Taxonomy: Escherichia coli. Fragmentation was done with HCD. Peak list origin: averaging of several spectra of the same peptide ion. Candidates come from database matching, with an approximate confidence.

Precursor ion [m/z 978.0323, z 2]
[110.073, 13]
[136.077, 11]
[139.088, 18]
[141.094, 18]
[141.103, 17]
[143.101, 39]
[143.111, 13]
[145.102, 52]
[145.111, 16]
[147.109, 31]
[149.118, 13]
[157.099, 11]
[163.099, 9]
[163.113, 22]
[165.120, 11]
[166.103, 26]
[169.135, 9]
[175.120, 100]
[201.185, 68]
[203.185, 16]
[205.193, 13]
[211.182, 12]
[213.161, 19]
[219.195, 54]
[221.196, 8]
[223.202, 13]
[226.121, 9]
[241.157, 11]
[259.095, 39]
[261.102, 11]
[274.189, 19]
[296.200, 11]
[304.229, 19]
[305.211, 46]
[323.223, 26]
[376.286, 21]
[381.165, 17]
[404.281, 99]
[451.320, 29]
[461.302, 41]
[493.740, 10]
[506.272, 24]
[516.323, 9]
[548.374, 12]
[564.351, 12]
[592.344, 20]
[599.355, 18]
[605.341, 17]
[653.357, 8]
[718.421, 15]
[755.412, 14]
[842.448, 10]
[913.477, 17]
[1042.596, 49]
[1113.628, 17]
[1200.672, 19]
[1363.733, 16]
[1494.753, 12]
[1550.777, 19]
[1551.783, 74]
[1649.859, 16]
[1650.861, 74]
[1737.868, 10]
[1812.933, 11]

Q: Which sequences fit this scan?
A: (+304.21)-VGMYSAPAGSTILIDR
Reliability: 99%

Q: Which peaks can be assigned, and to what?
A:
immonium Y	136.077
y1	175.120
PAG internal	226.121
intact tag	305.211
a1	376.286
b1	404.281
b2	461.302
y4	516.323
a3	564.351
b3	592.344
b4	755.412
b5	842.448
b6	913.477
y10	1042.596
y11	1113.628
y12	1200.672
y13	1363.733
y14	1494.753
y15	1551.783

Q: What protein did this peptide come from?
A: Inducible lysine decarboxylase (cadA, P0A9H3), residues 227 to 242.

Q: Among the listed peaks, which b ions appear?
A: b1, b2, b3, b4, b5 and b6.